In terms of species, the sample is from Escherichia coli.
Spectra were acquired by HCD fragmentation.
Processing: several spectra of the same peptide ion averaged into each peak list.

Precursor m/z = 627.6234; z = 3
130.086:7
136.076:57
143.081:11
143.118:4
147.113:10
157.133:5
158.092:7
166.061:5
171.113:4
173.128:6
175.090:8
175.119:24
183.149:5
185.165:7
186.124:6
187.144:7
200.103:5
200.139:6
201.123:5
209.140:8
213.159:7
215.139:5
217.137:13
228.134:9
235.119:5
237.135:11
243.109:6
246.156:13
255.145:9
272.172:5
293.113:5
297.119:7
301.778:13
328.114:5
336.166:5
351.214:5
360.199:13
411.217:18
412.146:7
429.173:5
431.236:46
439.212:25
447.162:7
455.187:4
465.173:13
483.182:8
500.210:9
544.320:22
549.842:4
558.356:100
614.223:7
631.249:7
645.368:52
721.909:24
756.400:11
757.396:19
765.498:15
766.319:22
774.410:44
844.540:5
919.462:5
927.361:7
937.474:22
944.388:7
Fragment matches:
136.076 immonium Y
645.368 y6
431.236 y4
774.410 y7
175.119 y1
937.474 y8
544.320 y5
246.156 y2
360.199 y3
756.400 y7-H2O
143.081 b2
500.210 b6
483.182 b6-NH3
944.388 b10
297.119 b4-H2O
412.146 b5-NH3
158.092 y1-NH3
614.223 b7-NH3
631.249 b7
187.144 internal-TL-CO
927.361 b10-NH3
243.109 internal-NQ
200.103 b3
429.173 b5
293.113 internal-YE
919.462 y8-H2O
215.139 internal-TL
Best match: AAGDNAMANQYETLANAR
Posterior probability: 99%
Elemental formula: C76H121N25O29S | Calculated monoisotopic mass: 1879.8483 Da | Backbone bonds with an ion: 13 of 17 | Protein's organism: Escherichia coli